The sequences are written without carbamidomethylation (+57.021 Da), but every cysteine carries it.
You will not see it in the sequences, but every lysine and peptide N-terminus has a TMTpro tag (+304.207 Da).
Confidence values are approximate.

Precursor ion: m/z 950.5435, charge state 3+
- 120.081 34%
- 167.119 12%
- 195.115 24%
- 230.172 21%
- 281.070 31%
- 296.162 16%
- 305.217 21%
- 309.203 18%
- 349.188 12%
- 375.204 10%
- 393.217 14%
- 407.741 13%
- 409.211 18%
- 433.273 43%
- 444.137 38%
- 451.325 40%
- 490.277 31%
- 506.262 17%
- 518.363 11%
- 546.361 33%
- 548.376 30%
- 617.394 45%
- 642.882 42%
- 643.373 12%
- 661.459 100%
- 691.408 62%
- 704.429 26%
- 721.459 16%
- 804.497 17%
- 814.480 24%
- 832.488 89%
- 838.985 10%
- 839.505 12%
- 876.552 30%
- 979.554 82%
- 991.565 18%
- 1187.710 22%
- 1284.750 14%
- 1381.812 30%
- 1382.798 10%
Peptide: QIASQFPPPPTPPPVDSQPLK
Reliability: very high
PTMs: only the fixed ones
Calculated monoisotopic mass: 2848.5984 Da
Matched intensity: 78%
Cleavages seen: 14 of 20
Protein's organism: Mus musculus
Observed mass: 2848.609 Da
Interpreted peaks: imm. F 120.081 | internal PP-CO 167.119 | internal PP 195.115 | internal PPT 296.162 | tag ion 305.217 | internal PPPT 393.217 | internal PPVD 409.211 | b1+ 433.273 | y1+ 451.325 | internal PPPVD 506.262 | a2+ 518.363 | b2+ 546.361 | b3+ 617.394 | y9++ 642.882 | y3+ 661.459 | y10++ 691.408 | b4+ 704.429 | a5+ 804.497 | b5-H2O+ 814.480 | b5+ 832.488 | y13++ 838.985 | y5+ 876.552 | b6+ 979.554 | y6+ 991.565 | y8+ 1187.710 | y9+ 1284.750 | y10+ 1381.812

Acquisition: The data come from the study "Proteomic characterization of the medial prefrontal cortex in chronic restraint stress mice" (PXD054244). Sample: Mus musculus. Proteolysis: trypsin. The mass spectrometer was Orbitrap Fusion Lumos.